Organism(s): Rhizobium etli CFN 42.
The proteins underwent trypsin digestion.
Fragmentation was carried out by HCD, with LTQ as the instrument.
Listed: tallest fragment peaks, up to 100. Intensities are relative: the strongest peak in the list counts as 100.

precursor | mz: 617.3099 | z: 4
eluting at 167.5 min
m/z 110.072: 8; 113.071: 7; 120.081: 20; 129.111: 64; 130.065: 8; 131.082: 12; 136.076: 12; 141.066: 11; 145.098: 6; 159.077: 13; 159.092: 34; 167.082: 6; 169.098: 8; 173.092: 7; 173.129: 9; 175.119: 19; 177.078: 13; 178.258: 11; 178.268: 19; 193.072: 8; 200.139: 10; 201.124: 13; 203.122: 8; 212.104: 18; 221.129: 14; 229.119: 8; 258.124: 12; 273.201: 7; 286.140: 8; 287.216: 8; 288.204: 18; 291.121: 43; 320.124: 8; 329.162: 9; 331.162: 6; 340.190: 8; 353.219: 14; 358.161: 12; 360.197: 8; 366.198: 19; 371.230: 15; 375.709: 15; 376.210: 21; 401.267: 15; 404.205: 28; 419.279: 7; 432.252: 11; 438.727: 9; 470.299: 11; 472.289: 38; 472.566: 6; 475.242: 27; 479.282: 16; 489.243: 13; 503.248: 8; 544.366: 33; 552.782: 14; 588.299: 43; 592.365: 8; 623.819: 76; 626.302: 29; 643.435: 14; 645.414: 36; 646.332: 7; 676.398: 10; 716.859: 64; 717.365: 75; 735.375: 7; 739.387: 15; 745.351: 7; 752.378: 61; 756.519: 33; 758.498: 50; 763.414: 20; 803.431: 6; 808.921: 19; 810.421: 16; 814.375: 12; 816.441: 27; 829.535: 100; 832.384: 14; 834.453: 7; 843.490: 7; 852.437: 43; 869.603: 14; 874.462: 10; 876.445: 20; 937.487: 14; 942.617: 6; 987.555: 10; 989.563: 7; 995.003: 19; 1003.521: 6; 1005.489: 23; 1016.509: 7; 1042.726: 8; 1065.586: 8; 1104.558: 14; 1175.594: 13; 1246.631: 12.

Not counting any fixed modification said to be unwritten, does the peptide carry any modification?
Nope.

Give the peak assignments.
* 175.12 = y1
* 360.20 = y3
* 489.24 = y4
* 626.30 = y5
* 739.39 = y6
* 876.45 = y7
* 438.73 = y7^2
* 1005.49 = y8
* 503.25 = y8^2
* 1104.56 = y9
* 552.78 = y9^2
* 1175.59 = y10
* 588.30 = y10^2
* 1246.63 = y11
* 623.82 = y11^2
* 716.86 = y12^2
* 752.38 = y13^2
* 808.92 = y14^2
* 852.44 = y15^2
* 937.49 = y17^2
* 995.00 = y18^2
* 159.08 = b2
* 331.16 = b4
* 141.07 = b2-H2O
* 212.10 = b3-H2O
* 745.35 = b8-H2O
* 832.38 = b9-H2O
* 1016.51 = b11-H2O
* 131.08 = a2
* 286.14 = int. DGL
* 320.12 = int. FDG
* 329.16 = int. AWA
* 371.23 = int. GLSI
* 110.07 = immonium H
* 120.08 = immonium F
* 159.09 = immonium W
* 717.37 = y12^2 M+1

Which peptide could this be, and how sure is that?
GTATFDGLSIAWAAVEHLHEANR
Probability: 99%

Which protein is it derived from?
DNA mismatch repair protein MutS (mutS, Q2KD76), residues 746 to 768.

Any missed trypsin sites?
Zero.